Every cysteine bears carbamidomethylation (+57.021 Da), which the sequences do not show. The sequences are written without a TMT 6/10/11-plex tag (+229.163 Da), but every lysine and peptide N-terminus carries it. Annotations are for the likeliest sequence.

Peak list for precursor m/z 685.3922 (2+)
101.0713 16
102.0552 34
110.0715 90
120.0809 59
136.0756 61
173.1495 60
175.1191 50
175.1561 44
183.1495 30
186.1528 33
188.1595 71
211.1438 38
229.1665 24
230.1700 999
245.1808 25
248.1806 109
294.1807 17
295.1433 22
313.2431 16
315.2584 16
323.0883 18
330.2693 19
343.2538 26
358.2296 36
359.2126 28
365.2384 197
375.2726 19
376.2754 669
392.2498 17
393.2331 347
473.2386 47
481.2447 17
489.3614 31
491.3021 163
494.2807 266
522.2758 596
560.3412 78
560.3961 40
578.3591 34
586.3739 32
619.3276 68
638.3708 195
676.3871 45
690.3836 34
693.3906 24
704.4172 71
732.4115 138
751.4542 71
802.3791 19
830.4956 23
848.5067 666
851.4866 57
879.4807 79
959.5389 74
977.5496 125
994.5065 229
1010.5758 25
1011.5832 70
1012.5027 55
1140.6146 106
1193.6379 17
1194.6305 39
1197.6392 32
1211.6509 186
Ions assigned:
mz,ion
230.1700,tag ion
376.2754,y1
848.5067,y5
522.2758,b2
393.2331,b1
494.2807,a2
994.5065,b6
365.2384,a1
638.3708,y3
491.3021,y2
732.4115,b4
977.5496,y6
879.4807,b5
959.5389,y6-H2O
751.4542,y4
704.4172,a4
619.3276,b3
136.0756,Y immonium
120.0809,F immonium
851.4866,a5
473.2386,int(PLFD)
676.3871,parent-H2O^2
211.1438,int(PL)
102.0552,E immonium
183.1495,int(PL-CO)
830.4956,y5-H2O
ID: YEPLFDK (secure)
Modifications: only the fixed ones
Formula: C60[13C]8H102N10[15N]2O17
Theoretical neutral mass: 1368.7695 Da
Precursor mass error: +0.3 ppm
Explained intensity: 77%
Cleavages seen: 6 of 6
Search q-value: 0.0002
Measured neutral mass: 1368.770 Da
Order not shown by the fragments: none

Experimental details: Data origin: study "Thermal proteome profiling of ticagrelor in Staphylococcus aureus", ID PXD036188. The biological source of the sample is Staphylococcus aureus. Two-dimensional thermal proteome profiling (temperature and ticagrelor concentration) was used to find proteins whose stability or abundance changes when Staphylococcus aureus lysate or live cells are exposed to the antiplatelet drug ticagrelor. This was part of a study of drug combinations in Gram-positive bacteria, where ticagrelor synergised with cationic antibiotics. Sample details: tmt mix: ticagrelor doses and temperatures (2D thermal proteome profiling). The proteins were cleaved with trypsin. What were the spectra measured on? Q Exactive.